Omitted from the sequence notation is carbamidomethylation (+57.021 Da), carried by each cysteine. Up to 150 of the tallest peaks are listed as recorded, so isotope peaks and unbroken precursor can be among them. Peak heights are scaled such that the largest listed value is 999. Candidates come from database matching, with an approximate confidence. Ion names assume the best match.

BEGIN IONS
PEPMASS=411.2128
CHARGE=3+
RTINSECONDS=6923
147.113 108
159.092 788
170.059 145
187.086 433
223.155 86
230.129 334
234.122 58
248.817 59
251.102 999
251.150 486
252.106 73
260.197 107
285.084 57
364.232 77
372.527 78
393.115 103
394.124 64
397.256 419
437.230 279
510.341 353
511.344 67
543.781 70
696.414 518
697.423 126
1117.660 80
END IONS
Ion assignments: 147.113 = y1, 260.197 = y2, 397.256 = y3, 510.341 = y4, 696.414 = y5, 230.129 = a2, 223.155 = internal LH-CO, 251.150 = internal LH, 364.232 = internal LHL, 437.230 = internal WLH, 159.092 = Imm-W, 511.344 = y4 13C, 697.423 = y5 13C
Peptide matches:
* AWDYWLHLK, 98%
PTMs: none; Molecular formula: C62H82N14O13; Mass error: -1.6 ppm; Share of listed intensity explained: 63%; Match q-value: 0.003; Measured neutral mass: 1230.617 Da

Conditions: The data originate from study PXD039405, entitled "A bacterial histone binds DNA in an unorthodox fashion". Sample details: organism: Bdellovibrio bacteriovorus; material: cells; extract: whole cell extract; method: Q Exactive, HCD, 120 min gradient. Proteins were digested with trypsin. Fragmentation used: HCD.